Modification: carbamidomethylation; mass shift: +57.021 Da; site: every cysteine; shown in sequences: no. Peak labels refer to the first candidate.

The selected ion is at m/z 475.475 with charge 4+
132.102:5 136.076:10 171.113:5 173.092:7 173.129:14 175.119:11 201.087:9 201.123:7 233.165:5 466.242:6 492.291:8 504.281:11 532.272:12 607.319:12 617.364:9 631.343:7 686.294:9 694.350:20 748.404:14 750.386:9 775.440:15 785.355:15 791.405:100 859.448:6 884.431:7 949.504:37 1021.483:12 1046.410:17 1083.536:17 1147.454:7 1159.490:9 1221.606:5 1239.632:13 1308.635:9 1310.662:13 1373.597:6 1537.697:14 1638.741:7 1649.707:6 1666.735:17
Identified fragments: 132.10 y1, 171.11 a2, 1147.45 b10, 1638.74 b14
Best candidate: TPAACQHHEDILHQEL
ID confidence: 60%
Could also be: -

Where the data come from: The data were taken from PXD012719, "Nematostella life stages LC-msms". Species: Nematostella vectensis. Protease used: trypsin. Spectra were acquired on Q Exactive. Fragment m/z values are singly charged equivalents where a charge could be assigned, and as recorded otherwise.